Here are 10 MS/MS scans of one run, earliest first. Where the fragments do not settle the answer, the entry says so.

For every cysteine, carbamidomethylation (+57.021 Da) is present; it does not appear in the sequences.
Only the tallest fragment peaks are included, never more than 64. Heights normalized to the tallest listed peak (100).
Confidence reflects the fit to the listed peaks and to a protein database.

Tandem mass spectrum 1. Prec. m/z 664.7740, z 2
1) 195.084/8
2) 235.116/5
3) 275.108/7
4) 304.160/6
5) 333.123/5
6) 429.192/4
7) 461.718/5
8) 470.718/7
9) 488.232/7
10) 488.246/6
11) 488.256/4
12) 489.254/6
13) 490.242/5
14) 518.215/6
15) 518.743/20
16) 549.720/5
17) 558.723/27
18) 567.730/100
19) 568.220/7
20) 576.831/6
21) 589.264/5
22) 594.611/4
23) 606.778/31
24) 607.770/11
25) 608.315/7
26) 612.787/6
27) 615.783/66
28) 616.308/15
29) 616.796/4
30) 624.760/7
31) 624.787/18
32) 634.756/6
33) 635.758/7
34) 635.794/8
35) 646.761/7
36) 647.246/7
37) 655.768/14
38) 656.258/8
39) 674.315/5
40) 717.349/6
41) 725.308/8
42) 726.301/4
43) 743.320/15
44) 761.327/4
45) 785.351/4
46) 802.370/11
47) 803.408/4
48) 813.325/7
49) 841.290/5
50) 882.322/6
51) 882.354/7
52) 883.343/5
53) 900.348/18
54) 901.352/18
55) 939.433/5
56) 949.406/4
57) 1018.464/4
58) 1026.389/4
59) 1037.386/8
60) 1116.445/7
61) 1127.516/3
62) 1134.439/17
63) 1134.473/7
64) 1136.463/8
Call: GHPHSASS(ph)PSER (confidence 0.60); else GHPHS(ph)ASSPSER (confidence 0.15); else GHPHSAS(ph)SPSER (confidence 0.15); else GHPHSASSPS(ph)ER (confidence 0.10)
Peaks accounted for for the leading candidate: [(304.16, "y2"), (488.25, "y4"), (813.33, "y7"), (900.35, "y8"), (1037.39, "y9"), (1134.47, "y10"), (567.73, "y10++"), (195.08, "b2"), (429.19, "b4"), (841.29, "b8"), (802.37, "y8-H3PO4"), (882.32, "y8-H2O"), (939.43, "y9-H3PO4"), (1116.45, "y10-H2O"), (518.74, "y10-H3PO4++"), (558.72, "y10-H2O++"), (743.32, "b8-H3PO4"), (615.78, "p-H3PO4++"), (655.77, "p-H2O++"), (656.26, "p-NH3++"), (235.12, "internal HP"), (901.35, "y8 isotope")]

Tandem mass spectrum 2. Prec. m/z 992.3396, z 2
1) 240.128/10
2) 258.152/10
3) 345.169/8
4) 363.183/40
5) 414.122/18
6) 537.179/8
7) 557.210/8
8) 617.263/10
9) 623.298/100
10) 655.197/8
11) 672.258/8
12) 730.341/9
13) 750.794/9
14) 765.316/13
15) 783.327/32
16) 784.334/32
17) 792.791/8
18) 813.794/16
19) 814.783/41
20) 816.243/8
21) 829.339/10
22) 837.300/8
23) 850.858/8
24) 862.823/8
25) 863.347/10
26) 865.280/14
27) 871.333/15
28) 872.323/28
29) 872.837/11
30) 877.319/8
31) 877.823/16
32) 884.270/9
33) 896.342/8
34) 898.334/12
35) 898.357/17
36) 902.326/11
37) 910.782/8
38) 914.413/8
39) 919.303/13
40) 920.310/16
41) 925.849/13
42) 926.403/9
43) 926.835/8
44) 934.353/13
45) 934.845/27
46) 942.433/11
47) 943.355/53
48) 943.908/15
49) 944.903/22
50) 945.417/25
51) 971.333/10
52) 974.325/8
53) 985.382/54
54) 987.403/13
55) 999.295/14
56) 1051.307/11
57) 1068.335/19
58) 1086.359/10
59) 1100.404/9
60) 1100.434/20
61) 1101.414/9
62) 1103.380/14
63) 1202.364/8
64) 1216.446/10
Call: GSLDS(ph)DNDDSDCPYSEK (confidence 0.98)
Peaks accounted for: [(363.18, "y3"), (623.30, "y5"), (783.33, "y6"), (898.36, "y7"), (985.38, "y8"), (1100.43, "y9"), (920.31, "y15++"), (655.20, "b6"), (884.27, "b8"), (999.30, "b9"), (345.17, "y3-H2O"), (765.32, "y6-H2O"), (814.78, "y14-H3PO4++"), (871.33, "y15-H3PO4++"), (240.13, "b3-H2O"), (557.21, "b6-H3PO4"), (1068.34, "b10-H2O"), (1103.38, "b11-H3PO4"), (943.36, "p-H3PO4++"), (784.33, "y6 isotope")]

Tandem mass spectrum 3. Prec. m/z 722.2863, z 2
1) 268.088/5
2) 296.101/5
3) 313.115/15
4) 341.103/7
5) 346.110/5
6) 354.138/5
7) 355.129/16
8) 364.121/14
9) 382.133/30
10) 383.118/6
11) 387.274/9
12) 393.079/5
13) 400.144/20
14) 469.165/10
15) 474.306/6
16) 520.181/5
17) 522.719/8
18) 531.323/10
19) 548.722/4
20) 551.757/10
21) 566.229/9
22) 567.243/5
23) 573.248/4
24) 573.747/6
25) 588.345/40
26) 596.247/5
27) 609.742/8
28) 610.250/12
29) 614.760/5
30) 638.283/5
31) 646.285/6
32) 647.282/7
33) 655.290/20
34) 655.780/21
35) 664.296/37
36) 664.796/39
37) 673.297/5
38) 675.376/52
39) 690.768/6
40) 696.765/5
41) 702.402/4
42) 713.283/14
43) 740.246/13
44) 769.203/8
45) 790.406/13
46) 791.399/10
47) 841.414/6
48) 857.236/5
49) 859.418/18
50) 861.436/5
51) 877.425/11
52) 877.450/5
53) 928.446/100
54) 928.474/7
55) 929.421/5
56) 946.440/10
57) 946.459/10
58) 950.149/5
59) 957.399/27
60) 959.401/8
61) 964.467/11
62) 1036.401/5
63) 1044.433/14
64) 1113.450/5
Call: (pyro)-QNSSSS(ph)DSGGSIVR (confidence 0.95)
Peaks accounted for: [(387.27, "y3"), (474.31, "y4"), (531.32, "y5"), (588.35, "y6"), (675.38, "y7"), (790.41, "y8"), (957.40, "y9"), (1044.43, "y10"), (522.72, "y10++"), (566.23, "y11++"), (313.12, "b3"), (400.14, "b4"), (769.20, "b7"), (859.42, "y9-H3PO4"), (946.46, "y10-H3PO4"), (1113.45, "y11-H2O"), (382.13, "b4-H2O"), (383.12, "b4-NH3"), (469.17, "b5-H2O"), (673.30, "p-H3PO4++"), (713.28, "p-H2O++")]

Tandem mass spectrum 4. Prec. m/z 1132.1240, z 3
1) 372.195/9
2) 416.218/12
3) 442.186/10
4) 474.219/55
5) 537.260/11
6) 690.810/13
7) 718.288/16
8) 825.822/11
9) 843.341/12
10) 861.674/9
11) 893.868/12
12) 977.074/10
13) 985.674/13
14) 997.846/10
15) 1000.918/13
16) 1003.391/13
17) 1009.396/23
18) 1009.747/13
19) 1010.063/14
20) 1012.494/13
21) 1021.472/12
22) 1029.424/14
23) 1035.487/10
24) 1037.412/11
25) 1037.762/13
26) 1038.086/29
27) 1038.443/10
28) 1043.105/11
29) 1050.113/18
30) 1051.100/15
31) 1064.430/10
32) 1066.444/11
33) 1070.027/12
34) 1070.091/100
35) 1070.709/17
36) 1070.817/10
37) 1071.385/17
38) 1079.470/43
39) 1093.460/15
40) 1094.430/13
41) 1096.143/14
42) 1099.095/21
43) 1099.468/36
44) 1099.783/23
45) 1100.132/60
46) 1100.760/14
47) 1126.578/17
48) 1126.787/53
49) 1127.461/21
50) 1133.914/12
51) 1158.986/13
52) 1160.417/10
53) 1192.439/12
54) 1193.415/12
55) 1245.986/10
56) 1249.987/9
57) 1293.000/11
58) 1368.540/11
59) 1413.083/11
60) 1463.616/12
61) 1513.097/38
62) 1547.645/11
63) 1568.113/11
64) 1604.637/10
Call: VSPSPSQESLSSSKSDTDTGVCS(ph)GTDEDPDDK (confidence 0.20); else VSPSPSQESLSSSKS(ph)DTDTGVCSGTDEDPDDK (confidence 0.05); else VSPSPSQESLSSS(ph)KSDTDTGVCSGTDEDPDDK (confidence 0.05); else VSPSPSQESLSS(ph)SKSDTDTGVCSGTDEDPDDK (confidence 0.05)
Peaks accounted for for the leading candidate: [(474.22, "y4"), (718.29, "y6"), (1604.64, "y30++"), (1070.09, "y30+++"), (1012.49, "b10"), (1463.62, "y28-H3PO4++"), (537.26, "b6-H2O"), (1099.47, "p-H3PO4+++")]

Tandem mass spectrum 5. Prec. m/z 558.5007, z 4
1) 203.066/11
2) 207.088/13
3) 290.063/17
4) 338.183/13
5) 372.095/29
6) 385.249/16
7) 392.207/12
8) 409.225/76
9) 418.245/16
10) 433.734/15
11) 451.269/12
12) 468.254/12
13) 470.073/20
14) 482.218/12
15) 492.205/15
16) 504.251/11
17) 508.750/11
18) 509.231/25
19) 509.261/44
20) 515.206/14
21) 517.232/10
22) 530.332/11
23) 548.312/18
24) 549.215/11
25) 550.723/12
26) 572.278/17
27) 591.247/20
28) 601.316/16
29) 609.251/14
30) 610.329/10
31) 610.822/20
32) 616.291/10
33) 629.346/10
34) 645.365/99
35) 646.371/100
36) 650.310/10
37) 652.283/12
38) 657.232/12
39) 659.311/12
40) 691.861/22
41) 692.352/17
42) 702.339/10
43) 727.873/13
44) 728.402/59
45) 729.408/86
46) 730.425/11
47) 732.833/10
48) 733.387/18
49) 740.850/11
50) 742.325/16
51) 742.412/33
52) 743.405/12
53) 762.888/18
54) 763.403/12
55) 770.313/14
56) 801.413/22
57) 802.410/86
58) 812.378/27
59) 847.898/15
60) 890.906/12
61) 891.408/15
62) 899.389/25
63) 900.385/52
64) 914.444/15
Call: M(ox)TTTSAAAYGTHLS(ph)PHVPHR (confidence 0.80); else M(ox)TTTSAAAYGT(ph)HLSPHVPHR (confidence 0.10)
Peaks accounted for for the leading candidate: [(409.23, "y3"), (645.37, "y5"), (742.41, "y6"), (659.31, "y11++"), (740.85, "y12++"), (890.91, "y16++"), (609.25, "b6"), (392.21, "y3-NH3"), (891.41, "y7-H2O"), (610.33, "y11-H3PO4++"), (650.31, "y11-H2O++"), (691.86, "y12-H3PO4++"), (762.89, "y14-H3PO4++"), (591.25, "b6-H2O"), (616.29, "b7-CH4SO")]

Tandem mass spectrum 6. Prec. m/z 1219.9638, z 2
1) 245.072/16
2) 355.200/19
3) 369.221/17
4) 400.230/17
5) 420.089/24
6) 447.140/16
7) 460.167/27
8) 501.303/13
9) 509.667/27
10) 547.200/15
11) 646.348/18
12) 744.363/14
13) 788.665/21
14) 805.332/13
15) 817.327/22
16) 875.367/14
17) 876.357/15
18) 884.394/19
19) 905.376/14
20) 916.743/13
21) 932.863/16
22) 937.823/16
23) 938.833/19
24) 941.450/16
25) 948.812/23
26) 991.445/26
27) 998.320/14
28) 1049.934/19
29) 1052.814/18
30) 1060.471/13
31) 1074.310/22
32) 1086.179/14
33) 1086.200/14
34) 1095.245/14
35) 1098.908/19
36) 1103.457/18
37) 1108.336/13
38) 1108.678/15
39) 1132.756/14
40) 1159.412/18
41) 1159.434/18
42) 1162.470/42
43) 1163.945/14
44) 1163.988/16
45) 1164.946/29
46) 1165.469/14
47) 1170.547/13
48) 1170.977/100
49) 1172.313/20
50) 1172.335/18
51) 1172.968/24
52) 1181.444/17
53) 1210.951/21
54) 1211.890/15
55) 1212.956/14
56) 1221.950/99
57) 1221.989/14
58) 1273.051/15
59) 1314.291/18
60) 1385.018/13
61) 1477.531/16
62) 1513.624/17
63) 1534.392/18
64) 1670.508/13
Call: NESEDNKFSDDS(ph)DDDFVQPR (confidence 0.80); else NESEDNKFS(ph)DDSDDDFVQPR (confidence 0.05)
Peaks accounted for for the leading candidate: [(400.23, "y3"), (991.45, "y8"), (932.86, "y15++"), (460.17, "b4"), (817.33, "b7"), (744.36, "y6-NH3"), (1060.47, "y9-H3PO4"), (1170.98, "p-H3PO4++"), (1210.95, "p-H2O++")]

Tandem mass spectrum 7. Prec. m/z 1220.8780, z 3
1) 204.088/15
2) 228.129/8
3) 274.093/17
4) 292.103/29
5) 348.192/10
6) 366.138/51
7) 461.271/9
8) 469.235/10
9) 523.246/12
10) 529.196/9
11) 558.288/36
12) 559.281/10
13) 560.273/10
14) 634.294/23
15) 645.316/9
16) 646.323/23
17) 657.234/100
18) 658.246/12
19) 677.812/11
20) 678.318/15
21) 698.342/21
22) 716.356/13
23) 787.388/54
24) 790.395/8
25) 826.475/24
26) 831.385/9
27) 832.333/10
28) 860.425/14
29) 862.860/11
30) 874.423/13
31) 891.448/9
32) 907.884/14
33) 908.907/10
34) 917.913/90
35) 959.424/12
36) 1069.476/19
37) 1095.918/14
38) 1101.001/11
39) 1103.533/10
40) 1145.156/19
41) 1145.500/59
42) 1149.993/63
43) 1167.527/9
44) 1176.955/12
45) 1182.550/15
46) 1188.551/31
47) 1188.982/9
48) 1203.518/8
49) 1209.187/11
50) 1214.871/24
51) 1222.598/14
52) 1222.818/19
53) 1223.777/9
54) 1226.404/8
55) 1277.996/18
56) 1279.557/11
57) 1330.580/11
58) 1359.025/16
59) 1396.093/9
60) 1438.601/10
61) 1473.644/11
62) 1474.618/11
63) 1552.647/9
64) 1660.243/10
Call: NITTGASAASQTQMPTGQTGNCESPLGS(ph)KEDLNSK (confidence 0.75); else NITTGASAASQTQMPTGQTGNCES(ph)PLGSKEDLNSK (confidence 0.15)
Peaks accounted for for the leading candidate: [(348.19, "y3"), (461.27, "y4"), (634.29, "y11++"), (677.81, "y12++"), (907.88, "y16++"), (1149.99, "y21++"), (1279.56, "y23++"), (558.29, "b6"), (645.32, "b7"), (716.36, "b8"), (787.39, "b9"), (874.42, "b10"), (1103.53, "b12"), (559.28, "y5-NH3"), (1101.00, "y21-H3PO4++"), (469.24, "b5-H2O"), (698.34, "b8-H2O"), (1214.87, "p-H2O+++"), (678.32, "y12++ isotope")]

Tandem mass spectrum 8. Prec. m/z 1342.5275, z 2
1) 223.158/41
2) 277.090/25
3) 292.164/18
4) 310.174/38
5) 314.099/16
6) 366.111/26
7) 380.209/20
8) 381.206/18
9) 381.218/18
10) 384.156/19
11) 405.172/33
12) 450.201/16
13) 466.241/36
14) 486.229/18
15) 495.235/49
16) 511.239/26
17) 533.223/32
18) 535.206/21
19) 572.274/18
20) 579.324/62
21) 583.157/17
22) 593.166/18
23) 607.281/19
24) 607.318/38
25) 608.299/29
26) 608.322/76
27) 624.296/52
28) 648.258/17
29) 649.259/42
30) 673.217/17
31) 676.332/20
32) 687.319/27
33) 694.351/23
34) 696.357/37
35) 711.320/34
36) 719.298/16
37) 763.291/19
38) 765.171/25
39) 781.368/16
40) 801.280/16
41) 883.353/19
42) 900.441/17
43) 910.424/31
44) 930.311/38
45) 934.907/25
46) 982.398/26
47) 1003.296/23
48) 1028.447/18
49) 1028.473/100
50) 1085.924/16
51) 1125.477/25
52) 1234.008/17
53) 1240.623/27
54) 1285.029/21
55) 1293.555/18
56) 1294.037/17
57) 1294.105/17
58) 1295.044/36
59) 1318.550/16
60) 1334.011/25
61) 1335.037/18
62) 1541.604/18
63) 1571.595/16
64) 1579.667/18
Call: NLEHLSS(ph)FSSDEDDPGYSQDAYK (confidence 0.35); else NLEHLSSFSS(ph)DEDDPGYSQDAYK (confidence 0.30); else NLEHLSSFS(ph)SDEDDPGYSQDAYK (confidence 0.15)
Peaks accounted for for the leading candidate: [(310.17, "y2"), (381.22, "y3"), (624.30, "y5"), (711.32, "y6"), (1028.47, "y9"), (607.32, "b5"), (694.35, "b6"), (649.26, "b11++"), (1541.60, "b13"), (292.16, "y2-H2O"), (607.28, "y5-NH3"), (1125.48, "y10-H2O"), (1571.60, "y14-H2O"), (676.33, "b6-H2O"), (910.42, "b8-H3PO4"), (1085.92, "b19-H2O++"), (579.32, "a5"), (1293.56, "p-H3PO4++"), (1334.01, "p-NH3++"), (648.26, "internal PGYSQD")]

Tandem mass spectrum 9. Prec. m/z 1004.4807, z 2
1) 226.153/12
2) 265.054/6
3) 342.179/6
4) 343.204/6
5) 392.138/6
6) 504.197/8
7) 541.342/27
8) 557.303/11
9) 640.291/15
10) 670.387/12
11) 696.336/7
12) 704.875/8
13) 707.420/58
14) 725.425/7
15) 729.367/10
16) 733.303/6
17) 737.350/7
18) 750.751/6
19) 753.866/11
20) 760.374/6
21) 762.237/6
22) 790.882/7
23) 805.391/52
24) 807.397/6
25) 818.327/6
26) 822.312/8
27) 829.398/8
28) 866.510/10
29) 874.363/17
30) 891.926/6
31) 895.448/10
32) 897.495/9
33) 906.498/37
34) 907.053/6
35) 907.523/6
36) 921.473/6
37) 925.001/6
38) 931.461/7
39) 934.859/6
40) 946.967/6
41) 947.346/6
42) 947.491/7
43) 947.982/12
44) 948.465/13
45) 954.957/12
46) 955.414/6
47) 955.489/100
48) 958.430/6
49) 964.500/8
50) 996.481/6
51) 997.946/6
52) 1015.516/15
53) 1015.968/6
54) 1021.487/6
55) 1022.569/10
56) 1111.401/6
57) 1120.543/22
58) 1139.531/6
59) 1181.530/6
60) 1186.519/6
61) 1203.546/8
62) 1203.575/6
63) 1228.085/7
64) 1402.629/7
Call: DLSTSPKPS(ph)PIPS(ph)PVLGR (confidence 0.90)
Peaks accounted for: [(541.34, "y5"), (805.39, "y7"), (1015.52, "y9"), (640.29, "y11++"), (946.97, "y17++"), (729.37, "b7"), (1203.58, "b11"), (707.42, "y7-H3PO4"), (895.45, "b9-H3PO4"), (1186.52, "b11-NH3"), (955.49, "p-H3PO4++"), (226.15, "internal PK")]

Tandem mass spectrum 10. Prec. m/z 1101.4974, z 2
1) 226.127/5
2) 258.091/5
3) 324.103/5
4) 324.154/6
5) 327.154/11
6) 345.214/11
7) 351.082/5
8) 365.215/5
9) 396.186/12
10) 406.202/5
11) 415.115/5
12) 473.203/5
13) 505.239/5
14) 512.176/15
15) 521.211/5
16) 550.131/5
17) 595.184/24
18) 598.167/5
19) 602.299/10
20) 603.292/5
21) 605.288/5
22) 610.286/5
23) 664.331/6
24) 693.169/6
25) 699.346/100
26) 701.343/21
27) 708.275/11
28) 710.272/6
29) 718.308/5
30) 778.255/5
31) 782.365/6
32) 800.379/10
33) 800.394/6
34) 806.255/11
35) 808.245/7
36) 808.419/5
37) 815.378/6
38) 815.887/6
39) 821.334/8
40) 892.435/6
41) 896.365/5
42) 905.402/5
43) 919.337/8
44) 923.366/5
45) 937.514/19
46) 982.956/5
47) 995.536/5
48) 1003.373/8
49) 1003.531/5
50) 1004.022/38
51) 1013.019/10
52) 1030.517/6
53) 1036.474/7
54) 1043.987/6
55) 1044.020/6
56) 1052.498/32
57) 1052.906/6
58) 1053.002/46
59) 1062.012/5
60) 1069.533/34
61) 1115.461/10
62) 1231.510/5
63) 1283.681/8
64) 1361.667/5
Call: RS(ph)S(ph)SDLITLPATTPPCPTK (confidence 0.45); else RS(ph)SS(ph)DLITLPATTPPCPTK (confidence 0.40); else RSS(ph)S(ph)DLITLPATTPPCPTK (confidence 0.15)
Peaks accounted for for the leading candidate: [(345.21, "y3"), (505.24, "y4"), (602.30, "y5"), (699.35, "y6"), (800.39, "y7"), (1069.53, "y10"), (1283.68, "y12"), (324.10, "b2"), (693.17, "b5"), (806.26, "b6"), (919.34, "b7"), (226.13, "b2-H3PO4"), (595.18, "b5-H3PO4"), (708.28, "b6-H3PO4"), (1115.46, "b9-H2O"), (778.26, "a6"), (1052.50, "p-H3PO4++"), (258.09, "internal PC"), (1053.00, "p-H3PO4++ isotope")]

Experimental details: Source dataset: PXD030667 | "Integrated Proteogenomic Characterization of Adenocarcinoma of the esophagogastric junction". Sample: Homo sapiens. Protease used: trypsin. Which instrument? autoflex.